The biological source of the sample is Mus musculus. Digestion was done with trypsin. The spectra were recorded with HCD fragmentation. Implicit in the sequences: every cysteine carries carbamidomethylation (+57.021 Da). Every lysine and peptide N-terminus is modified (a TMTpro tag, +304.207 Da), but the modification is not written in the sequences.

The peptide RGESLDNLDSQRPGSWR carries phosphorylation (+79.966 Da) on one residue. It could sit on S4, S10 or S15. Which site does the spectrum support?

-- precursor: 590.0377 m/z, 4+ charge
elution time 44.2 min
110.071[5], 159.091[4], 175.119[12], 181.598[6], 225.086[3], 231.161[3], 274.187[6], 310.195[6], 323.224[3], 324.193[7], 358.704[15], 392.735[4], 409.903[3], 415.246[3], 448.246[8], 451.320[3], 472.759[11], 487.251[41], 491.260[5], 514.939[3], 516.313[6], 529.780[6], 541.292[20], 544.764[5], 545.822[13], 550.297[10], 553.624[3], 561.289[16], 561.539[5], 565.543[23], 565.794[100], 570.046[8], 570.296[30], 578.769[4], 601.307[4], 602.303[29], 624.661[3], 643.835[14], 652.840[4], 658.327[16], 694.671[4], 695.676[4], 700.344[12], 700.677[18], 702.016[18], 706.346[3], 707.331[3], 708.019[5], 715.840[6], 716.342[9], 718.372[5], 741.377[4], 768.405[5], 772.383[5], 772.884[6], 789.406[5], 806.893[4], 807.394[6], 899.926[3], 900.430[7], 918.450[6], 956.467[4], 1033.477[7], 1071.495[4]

The assignment to S4 agrees with y(9)^2+ at 544.764, y(11)^2+ at 658.327 and y(12)^2+ at 715.840, while the assignment to S10 does not. With the modification on S4 there is a fit to y(5) at 602.303, y(11)^2+ at 658.327 and y(12)^2+ at 715.840; with it on S15 there is not. S4 is the modified position, so the peptide reads RGES(ph)LDNLDSQRPGSWR.

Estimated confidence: 0.99
Assignments: {"immonium W": 159.091, "y(1)": 175.119, "b(1)^2+": 231.161, "b(3)^2+": 324.193, "b(4)-H3PO4^2+": 358.704, "b(5)-H3PO4^2+": 415.246, "b(6)-H3PO4^2+": 472.759, "y(8)^2+": 487.251, "b(7)-H3PO4^2+": 529.780, "y(9)^2+": 544.764, "precursor-H3PO4^4+": 565.543, "b(7)^2+": 578.769, "y(10)^2+": 601.307, "y(5)": 602.303, "b(9)-H3PO4^2+": 643.835, "y(11)^2+": 658.327, "y(12)-NH3^2+": 707.331, "y(12)^2+": 715.840, "y(12)^2+ isotope": 716.342, "y(6)-NH3": 741.377, "y(13)^2+": 772.383, "y(13)^2+ isotope": 772.884, "y(14)-H3PO4^2+": 806.893, "y(14)-H3PO4^2+ isotope": 807.394, "y(16)-H3PO4^2+": 899.926, "y(8)-NH3": 956.467, "y(9)-NH3": 1071.495}